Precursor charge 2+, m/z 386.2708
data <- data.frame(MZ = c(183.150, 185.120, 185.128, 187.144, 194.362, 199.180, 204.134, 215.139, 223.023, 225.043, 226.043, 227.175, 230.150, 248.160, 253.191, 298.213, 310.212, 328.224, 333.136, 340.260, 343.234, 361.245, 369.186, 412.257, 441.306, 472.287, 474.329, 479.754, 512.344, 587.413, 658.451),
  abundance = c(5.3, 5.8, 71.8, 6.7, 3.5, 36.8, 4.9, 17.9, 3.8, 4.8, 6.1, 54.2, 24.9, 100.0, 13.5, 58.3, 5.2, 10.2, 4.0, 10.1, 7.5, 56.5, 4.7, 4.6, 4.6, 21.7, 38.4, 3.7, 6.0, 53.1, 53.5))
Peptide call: LALLLTK
Chance of being right: 99%
Backbone bonds with an ion: 5 of 6
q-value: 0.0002
Residues the ladder does not order: T6-K7
Matched peaks: b2 at 185.128; int. LT-CO at 187.144; int. LL-CO at 199.180; int. LT at 215.139; int. LL at 227.175; y2-H2O at 230.150; y2 at 248.160; b3 at 298.213; int. LLT-H2O at 310.212; int. LLT at 328.224; int. LLL at 340.260; y3-H2O at 343.234; y3 at 361.245; int. LLLT at 441.306; y4 at 474.329; y5 at 587.413; y6 at 658.451

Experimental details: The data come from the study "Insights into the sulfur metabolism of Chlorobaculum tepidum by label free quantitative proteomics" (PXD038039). Sample species: Chlorobaculum tepidum TLS. Conditions of this sample: material: extracellular sulfur globules; time: 40 hours post incubation. The digestion used trypsin. Fragmentation was done with HCD.